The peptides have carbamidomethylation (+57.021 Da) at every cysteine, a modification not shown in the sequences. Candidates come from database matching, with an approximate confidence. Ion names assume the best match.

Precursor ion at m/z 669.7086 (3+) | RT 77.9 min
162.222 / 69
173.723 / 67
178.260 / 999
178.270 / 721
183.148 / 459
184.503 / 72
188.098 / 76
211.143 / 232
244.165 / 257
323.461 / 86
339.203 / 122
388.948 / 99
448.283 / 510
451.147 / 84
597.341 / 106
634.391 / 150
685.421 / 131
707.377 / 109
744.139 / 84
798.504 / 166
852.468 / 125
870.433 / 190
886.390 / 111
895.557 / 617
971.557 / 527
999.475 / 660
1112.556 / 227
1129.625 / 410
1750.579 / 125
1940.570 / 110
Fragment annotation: y2 +PK at 244.165; y6 at 685.421; y7 +L at 798.504; y8 +P at 895.557; y8(2+) at 448.283; b6 at 707.377; b7 +Y at 870.433; b8 +E at 999.475; b9 +L at 1112.556; internal-PLQ at 339.203
First choice: ILHIDDYELPLQLSLPK [90%]
PTMs: none
Molecular formula: C94H151N21O27
Order not shown by the fragments: I1-D6, Q12-L15, P16-K17

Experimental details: Sample conditions: organism: Papio (baboon). Peptides were generated by digestion with trypsin. Instrument: Orbitrap Fusion Lumos; fragmentation: HCD.